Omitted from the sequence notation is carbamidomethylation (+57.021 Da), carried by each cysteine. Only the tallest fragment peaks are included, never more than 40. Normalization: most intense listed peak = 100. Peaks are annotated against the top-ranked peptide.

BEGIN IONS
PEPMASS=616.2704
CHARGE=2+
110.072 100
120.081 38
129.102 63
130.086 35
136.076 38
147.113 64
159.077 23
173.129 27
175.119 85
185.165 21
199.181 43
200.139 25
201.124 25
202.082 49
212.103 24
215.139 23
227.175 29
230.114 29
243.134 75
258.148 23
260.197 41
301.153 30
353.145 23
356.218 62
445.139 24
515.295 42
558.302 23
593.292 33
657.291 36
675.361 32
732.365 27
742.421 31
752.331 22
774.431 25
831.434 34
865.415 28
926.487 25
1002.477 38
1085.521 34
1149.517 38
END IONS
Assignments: 147.113 y1, 657.291 y5, 129.102 y1-H2O, 130.086 y1-NH3, 258.148 y2-H2O, 593.292 y5-CH4SO, 445.139 b4-NH3, 230.114 a2, 120.081 imm(F)
Candidate: QEGM(+15.99)ISFM(+15.99)EK
How sure: toss-up
Neutral mass: 1230.526 Da

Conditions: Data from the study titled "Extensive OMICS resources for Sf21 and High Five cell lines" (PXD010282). The study's record names Spodoptera frugiperda and Trichoplusia ni. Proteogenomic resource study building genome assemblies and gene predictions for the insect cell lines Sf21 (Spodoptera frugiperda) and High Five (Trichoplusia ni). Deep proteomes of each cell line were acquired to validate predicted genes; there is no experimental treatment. Conditions of this sample: strain: Sf21; material: cells; extract: tryptic peptides, high pH reversed-phase prefractionated; method: MaxQuant Andromeda peak list, HCD FTMS. Digestion was done with trypsin. The software merged each recognised isotope cluster into one peak at charge 1.